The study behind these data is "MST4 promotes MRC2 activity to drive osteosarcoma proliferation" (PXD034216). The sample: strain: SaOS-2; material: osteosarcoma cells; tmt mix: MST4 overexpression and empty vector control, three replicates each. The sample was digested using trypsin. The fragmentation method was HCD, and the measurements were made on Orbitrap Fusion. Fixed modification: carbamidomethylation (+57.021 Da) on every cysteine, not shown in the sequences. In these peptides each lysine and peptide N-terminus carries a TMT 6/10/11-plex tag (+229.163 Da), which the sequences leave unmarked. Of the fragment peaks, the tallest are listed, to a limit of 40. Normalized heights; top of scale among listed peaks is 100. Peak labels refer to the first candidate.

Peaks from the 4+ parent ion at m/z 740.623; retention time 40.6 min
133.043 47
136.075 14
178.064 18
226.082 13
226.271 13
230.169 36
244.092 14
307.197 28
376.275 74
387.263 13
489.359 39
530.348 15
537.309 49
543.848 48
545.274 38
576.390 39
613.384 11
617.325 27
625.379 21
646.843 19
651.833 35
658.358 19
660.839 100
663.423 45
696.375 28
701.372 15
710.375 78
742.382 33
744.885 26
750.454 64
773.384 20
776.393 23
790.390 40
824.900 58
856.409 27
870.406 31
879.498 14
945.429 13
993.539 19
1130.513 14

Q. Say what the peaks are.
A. {"376.28": "y1", "489.36": "y2", "576.39": "y3", "663.42": "y4", "750.45": "y5", "879.50": "y6", "993.54": "y7", "537.31": "b5(2+)", "617.33": "b6(2+)", "660.84": "b7(2+)", "710.38": "b8(2+)", "790.39": "b9(2+)", "870.41": "b10(2+)", "651.83": "b7-18(2+)", "701.37": "b8-18(2+)", "226.08": "internal NE-18", "244.09": "internal NE", "133.04": "C(cam) immonium", "230.17": "intact tag"}

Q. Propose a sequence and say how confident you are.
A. {"KGQWDCSVCCVQNESSSLK": "firm, 99%"}